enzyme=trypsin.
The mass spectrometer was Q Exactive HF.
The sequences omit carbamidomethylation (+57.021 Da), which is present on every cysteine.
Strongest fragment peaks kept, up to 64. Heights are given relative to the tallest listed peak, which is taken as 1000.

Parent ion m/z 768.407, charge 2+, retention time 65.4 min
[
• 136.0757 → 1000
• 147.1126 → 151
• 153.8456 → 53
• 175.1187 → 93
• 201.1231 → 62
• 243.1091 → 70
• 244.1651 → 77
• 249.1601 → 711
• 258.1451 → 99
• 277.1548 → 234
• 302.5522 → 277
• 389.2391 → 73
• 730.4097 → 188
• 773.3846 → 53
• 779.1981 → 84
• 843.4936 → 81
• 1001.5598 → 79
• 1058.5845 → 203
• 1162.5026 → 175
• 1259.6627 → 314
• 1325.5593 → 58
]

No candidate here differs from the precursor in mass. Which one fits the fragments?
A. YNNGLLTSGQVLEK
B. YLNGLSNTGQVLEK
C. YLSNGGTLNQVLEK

C, namely YLSNGGTLNQVLEK. b and y ions matched: 2 for A, 4 for B and 8 for C.

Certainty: firm, 99%
Interpreted peaks: immonium Y = 136.08, a2 = 249.16, y12 = 1259.66, b2 = 277.15, y10 = 1058.58, y6 = 730.41, y1 = 147.11, y2-H2O = 258.15, y7 = 843.49, y9 = 1001.56, y3 = 389.24, int(NQ) = 243.11, int(LS) = 201.12